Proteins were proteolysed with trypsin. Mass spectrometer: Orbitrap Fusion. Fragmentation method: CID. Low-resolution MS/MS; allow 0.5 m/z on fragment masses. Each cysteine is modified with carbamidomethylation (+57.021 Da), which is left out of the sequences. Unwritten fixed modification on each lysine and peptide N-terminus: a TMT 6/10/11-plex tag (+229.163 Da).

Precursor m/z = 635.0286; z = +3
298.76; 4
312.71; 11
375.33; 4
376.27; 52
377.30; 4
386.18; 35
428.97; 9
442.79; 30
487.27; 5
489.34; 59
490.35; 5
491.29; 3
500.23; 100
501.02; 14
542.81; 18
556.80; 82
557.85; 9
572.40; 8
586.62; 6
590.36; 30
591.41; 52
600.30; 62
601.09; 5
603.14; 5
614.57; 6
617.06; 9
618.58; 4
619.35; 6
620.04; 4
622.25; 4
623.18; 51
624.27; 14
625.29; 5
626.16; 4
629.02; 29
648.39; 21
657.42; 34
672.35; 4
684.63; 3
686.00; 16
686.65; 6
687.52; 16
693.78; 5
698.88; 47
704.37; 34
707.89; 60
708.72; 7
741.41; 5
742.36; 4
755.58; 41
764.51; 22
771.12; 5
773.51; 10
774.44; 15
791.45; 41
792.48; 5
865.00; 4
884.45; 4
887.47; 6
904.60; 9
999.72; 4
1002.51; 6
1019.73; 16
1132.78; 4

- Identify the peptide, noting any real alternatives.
  1. EGAHFIDLSNTLK (0.99)

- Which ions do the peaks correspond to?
  500.23 b7^2 | 556.80 b8^2 | 600.30 b9^2 | 707.89 b11^2 | 489.34 y2 | 376.27 y1 | 591.41 b9-18^2 | 698.88 b11-18^2 | 755.58 b12-18^2 | 791.45 y5 | 386.18 b5^2 | 704.37 y4 | 657.42 b10^2 | 590.36 y3 | 442.79 b6^2 | 629.02 prec-18^3 | 764.51 b12^2 | 648.39 b10-18^2 | 774.44 y5-17 | 312.71 b4^2 | 904.60 y6 | 572.40 y3-18 | 1002.51 y7-17 | 887.47 y6-17 | 487.27 b3 | 490.35 y2 isotope | 792.48 y5 isotope | 884.45 b6 | 377.30 y1 isotope | 1132.78 y8

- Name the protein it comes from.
  Esterase (PAPYR_9191, A0ABQ8UEH1), residues 272 to 284.

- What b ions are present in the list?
  b3, b4, b5, b6, b7, b8, b9, b10, b11 and b12.

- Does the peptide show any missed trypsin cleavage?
  Missed sites: 0.

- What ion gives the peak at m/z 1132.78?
  m/z 1132.78 corresponds to y8, i.e. the last 8 residues (IDLSNTLK), charge 1+.